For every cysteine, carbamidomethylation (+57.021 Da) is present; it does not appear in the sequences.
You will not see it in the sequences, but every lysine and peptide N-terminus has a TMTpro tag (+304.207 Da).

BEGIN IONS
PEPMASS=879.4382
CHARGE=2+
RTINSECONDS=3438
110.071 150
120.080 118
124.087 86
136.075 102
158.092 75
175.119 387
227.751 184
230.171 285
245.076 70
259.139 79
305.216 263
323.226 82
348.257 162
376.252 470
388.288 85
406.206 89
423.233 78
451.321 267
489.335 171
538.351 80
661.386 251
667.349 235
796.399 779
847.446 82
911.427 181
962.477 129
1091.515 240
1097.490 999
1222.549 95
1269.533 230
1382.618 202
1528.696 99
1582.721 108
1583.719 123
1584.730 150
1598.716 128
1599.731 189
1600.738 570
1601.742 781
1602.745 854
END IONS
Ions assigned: y(9) (1097.49), y(6) (796.40), b(1) (376.25), y(1) (175.12), intact tag (305.22), b(4) (661.39), b(8) (1091.52), y(5) (667.35), y(11) (1269.53), y(12) (1382.62), y(7) (911.43), b(2) (489.34), a(1) (348.26), b(7) (962.48), imm. F (120.08), b(9) (1222.55), y(3)-NH3 (406.21), b(6) (847.45), y(2)-NH3 (259.14), y(3) (423.23), y(1)-NH3 (158.09), int(ED) (245.08)
Hits: {"AIGDGEDEMLFTR": "near certain"}
PTMs: only the fixed ones
Elemental formula: C69[13C]7H121N17[15N]2O26S
Mass error: -0.5 ppm
Share of listed intensity explained: 55%
Cleavages seen: 9 of 12
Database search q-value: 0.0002
Protein's organism: Homo sapiens

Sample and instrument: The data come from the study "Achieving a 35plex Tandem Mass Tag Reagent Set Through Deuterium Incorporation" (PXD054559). Sampled organism(s): Homo sapiens. Sample details: material: cells. Proteins were digested with trypsin. The method of fragmentation was HCD.